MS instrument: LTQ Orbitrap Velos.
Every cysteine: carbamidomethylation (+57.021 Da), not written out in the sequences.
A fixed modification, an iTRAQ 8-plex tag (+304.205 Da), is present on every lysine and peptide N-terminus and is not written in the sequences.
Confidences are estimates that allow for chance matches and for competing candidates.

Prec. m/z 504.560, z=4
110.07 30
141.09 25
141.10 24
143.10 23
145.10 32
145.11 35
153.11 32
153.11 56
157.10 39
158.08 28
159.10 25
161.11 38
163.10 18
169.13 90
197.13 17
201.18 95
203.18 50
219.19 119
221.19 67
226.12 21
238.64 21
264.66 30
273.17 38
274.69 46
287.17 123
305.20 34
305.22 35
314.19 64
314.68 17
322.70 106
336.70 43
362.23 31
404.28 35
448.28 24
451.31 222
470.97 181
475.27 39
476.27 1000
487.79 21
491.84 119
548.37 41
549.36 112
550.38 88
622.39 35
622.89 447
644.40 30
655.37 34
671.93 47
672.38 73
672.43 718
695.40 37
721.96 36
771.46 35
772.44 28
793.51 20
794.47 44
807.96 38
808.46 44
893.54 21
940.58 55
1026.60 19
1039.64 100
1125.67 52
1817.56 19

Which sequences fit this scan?
GNPVVFDKVK
Certainty: 99%

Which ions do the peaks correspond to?
169.13 int(PV-CO)
197.13 int(PV)
305.22 cleaved tag
362.23 b1
448.28 a2
451.31 y1
476.27 b2
491.84 y3(2+)
549.36 y4(2+)
550.38 y2
622.89 y5(2+)
655.37 b4-NH3
672.43 y6(2+)
695.40 int(FDK)
721.96 y7(2+)
771.46 b5
794.47 int(VFDK)